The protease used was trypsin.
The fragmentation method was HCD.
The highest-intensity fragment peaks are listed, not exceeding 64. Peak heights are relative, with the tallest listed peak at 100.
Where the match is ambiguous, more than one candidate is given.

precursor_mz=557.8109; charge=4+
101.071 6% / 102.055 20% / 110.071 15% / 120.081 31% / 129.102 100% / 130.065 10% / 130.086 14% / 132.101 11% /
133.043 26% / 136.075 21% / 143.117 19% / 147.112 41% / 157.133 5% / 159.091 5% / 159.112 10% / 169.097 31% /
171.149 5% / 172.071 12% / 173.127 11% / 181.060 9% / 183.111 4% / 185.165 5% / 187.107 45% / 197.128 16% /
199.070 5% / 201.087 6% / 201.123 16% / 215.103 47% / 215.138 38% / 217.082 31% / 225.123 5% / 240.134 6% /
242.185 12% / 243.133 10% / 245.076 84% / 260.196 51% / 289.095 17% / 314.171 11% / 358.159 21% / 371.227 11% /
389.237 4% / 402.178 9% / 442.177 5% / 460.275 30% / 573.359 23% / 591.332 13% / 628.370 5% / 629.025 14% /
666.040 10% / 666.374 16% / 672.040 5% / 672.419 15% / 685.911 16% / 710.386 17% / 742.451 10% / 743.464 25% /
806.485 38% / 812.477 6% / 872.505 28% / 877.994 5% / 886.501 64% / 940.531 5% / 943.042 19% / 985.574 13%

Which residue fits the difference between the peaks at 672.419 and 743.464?
The distance between the peaks is 71.045, which fits the residue mass of alanine (A), 71.037.

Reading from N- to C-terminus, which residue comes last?
Residue: lysine (K).

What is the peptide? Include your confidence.
VDELC(cam)GALKEKLEAVIAELK (0.99)

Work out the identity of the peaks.
147.112 -> y1; 260.196 -> y2; 389.237 -> y3; 460.275 -> y4; 573.359 -> y5; 672.419 -> y6; 743.464 -> y7; 872.505 -> y8; 685.911 -> y12++; 742.451 -> y13++; 806.485 -> y15++; 886.501 -> y16++; 591.332 -> y16+++; 943.042 -> y17++; 629.025 -> y17+++; 672.040 -> y18+++; 710.386 -> y19+++; 215.103 -> b2; 129.102 -> y1-H2O; 130.086 -> y1-NH3; 242.185 -> y2-H2O; 371.227 -> y3-H2O; 877.994 -> y16-NH3++; 187.107 -> a2; 201.087 -> int EA; 215.138 -> int EL-CO; 217.082 -> int DE-CO; 225.123 -> int EL-H2O; 243.133 -> int EL; 245.076 -> int DE; 289.095 -> int C(cam)GA; 314.171 -> int LEA; 358.159 -> int DEL; 402.178 -> int LC(cam)GA; 102.055 -> Imm-E; 133.043 -> Imm-C(cam)

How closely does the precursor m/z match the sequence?
Error in ppm: +0.5 (calculated m/z 557.8106).